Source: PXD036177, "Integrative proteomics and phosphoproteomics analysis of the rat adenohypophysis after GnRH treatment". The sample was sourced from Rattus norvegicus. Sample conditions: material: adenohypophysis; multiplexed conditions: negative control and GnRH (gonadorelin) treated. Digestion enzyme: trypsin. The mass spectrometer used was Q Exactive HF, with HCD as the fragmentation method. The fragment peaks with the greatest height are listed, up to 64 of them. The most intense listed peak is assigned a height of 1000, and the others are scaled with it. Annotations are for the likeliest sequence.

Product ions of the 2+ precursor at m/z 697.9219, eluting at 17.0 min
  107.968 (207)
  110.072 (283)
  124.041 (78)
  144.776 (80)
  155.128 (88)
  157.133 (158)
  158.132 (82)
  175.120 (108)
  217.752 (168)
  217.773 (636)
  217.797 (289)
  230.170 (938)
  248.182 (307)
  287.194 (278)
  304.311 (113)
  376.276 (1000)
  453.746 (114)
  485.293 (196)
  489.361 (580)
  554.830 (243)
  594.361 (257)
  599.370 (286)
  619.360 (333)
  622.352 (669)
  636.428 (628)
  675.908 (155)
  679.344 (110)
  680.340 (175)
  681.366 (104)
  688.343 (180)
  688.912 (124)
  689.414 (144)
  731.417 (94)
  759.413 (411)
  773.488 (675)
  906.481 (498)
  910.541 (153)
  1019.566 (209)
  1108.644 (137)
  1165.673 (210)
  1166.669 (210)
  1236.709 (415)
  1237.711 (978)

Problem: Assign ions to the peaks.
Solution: immonium H (110.072) | cleaved tag (230.170) | b1 (287.194) | y1 (376.276) | b6++ (453.746) | b3 (485.293) | y2 (489.361) | y7++ (554.830) | a4 (594.361) | b4 (622.352) | y3 (636.428) | prec-H2O++ (688.912) | prec-NH3++ (689.414) | a5 (731.417) | b5 (759.413) | y4 (773.488) | b6 (906.481) | y5 (910.541) | b7 (1019.566) | y7 (1108.644)

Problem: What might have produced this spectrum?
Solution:
  (+229.16)-GPTHHFIK(+229.16) [0.99]

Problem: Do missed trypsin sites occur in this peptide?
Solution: The peptide contains none.

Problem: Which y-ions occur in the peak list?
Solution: y1, y2, y3, y4, y5 and y7.

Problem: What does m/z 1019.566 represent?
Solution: The signal at m/z 1019.566 is annotated b7: the first 7 residues (GPTHHFI), charge 1+.